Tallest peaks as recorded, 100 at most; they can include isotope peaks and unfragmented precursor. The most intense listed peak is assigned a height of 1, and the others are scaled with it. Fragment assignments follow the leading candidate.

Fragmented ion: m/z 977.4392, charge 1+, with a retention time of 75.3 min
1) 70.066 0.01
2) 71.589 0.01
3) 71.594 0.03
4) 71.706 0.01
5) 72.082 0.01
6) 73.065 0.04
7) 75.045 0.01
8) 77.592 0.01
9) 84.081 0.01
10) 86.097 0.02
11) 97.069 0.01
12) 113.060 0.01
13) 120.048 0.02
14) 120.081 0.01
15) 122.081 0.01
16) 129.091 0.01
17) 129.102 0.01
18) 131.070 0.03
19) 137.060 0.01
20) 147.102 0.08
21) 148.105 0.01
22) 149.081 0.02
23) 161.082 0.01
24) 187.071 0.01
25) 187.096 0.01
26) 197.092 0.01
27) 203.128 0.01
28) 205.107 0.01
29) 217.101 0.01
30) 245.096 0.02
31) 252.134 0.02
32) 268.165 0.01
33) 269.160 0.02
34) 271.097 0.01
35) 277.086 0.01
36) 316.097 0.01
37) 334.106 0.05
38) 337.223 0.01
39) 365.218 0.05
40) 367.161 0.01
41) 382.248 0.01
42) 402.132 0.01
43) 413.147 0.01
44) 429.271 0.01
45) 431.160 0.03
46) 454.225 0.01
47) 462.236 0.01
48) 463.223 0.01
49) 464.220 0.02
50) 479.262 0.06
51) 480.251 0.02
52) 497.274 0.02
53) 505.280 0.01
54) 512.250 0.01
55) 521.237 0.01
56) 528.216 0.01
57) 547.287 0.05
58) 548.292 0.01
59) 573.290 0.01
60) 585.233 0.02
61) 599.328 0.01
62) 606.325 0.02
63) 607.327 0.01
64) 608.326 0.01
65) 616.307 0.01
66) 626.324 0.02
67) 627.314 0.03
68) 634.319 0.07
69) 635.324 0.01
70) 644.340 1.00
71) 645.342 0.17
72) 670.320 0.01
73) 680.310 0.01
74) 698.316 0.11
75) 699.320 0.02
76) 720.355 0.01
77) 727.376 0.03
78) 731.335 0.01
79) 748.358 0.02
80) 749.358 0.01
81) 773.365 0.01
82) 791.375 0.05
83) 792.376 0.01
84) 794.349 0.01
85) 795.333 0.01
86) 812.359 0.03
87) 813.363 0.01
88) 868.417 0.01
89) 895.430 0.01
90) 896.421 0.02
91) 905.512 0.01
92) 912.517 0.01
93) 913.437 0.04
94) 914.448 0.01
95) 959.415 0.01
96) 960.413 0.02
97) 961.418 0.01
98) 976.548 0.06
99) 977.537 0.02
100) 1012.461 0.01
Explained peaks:
- y5, 547.287
- y6 +P, 644.340
- y7 +M(ox), 791.375
- b2 +GE, 187.071
- b3 +M(ox), 334.106
- b4 +P, 431.160
- b5 +P, 528.216
- b6 +G, 585.233
- b7 +L, 698.316
- b8 +N, 812.359
- y6-NH3, 627.314
- y7-CH4SO, 727.376
- b4-CH4SO, 367.161
- b4-H2O, 413.147
- b6-CH4SO, 521.237
- b7-CH4SO, 634.319
- b7-H2O, 680.310
- b8-CH4SO, 748.358
- b8-H2O, 794.349
- b8-NH3, 795.333
- a7, 670.320
- p-CH4SO, 913.437
- p-NH3, 960.413
- int M(ox)P-CO, 217.101
- int M(ox)P, 245.096
- int PPG, 252.134
- int PGL, 268.165
- int EM(ox), 277.086
- int PPGL, 365.218
- int PPGLN, 479.262
- P immonium, 70.066
- L/I immonium, 86.097
- F immonium, 120.081
- y5 M+1, 548.292
- b7-CH4SO M+1, 635.324
- y6 M+1, 645.342
- b7 M+1, 699.320
- b8-CH4SO M+1, 749.358
- y7 M+1, 792.376
- b8 M+1, 813.363
- p-CH4SO M+1, 914.448
- p-NH3 M+1, 961.418
Candidates, best first:
1. GEM(ox)PPGLNF (confidence 99%)
Formula: C43H64N10O14S
Calculated monoisotopic mass: 976.4324 Da
Bond coverage: 7 of 8
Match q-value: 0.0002
Source protein: Peroxisomal biogenesis factor 19 (PEX19, P40855)
Residues: 270-278
Taxon: Homo sapiens
Observed mass: 976.432 Da

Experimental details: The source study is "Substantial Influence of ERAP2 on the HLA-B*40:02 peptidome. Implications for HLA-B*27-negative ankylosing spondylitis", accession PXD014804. Taxonomy: Homo sapiens. Conditions of this sample: strain: HMy2.C1R transfected with HLA-B*40:02; material: B lymphoblastoid cells; extract: HLA class I-bound peptides (W6/32 immunoaffinity, acid elution). No digest: the peptides were measured without adding a protease. Instrument used: Q Exactive. Fragmentation used: HCD.